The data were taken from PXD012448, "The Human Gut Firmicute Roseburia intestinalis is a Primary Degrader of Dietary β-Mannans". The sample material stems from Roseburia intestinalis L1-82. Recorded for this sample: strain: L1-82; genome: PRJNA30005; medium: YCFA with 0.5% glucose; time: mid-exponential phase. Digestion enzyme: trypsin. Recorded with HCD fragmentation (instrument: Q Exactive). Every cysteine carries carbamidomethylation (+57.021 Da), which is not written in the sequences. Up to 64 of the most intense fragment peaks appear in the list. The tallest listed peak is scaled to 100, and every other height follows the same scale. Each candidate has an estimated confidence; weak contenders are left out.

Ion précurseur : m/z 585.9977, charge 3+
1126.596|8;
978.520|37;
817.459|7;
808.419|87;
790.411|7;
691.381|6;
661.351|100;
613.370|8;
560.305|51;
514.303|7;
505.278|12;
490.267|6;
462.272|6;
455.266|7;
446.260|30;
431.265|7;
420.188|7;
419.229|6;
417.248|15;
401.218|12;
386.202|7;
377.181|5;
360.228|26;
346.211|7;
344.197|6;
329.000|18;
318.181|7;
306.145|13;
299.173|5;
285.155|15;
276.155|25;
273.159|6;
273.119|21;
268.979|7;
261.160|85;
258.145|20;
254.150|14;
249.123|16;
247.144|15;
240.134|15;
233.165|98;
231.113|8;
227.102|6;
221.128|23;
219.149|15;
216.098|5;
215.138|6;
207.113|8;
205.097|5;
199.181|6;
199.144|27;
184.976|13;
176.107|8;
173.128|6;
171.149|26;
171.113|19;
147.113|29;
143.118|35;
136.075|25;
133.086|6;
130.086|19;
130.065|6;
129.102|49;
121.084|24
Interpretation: IFVVATFGLFTNGLEK [0.99]
Formula: C85H130N18O22 | Precursor mass error: +6.0 ppm | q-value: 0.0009 | Protein match: ribose-phosphate diphosphokinase (prs, C7G8B8) | Precursor neutral mass: 1754.971 Da
Peak annotations:
ion	m/z
y1-H2O	129.102
y1-NH3	130.086
int VA-CO	143.118
y1	147.113
int VA	171.113
int VV-CO	171.149
int VV	199.144
int FG	205.097
int TN	216.098
int FV-CO	219.149
int TF-CO	221.128
int TF-H2O	231.113
a2	233.165
int FV	247.144
int TF	249.123
y2-H2O	258.145
b2	261.160
int TNG	273.119
y2	276.155
int NGL	285.155
int TFG	306.145
int FGL	318.181
int FVV	346.211
b3	360.228
int ATFG	377.181
int TNGL	386.202
int FVVA	417.248
int VATF	419.229
int FTNG	420.188
y4	446.260
y5	560.305
b6-H2O	613.370
y6	661.351
y7-H2O	790.411
y7	808.419
b8-H2O	817.459
y9	978.520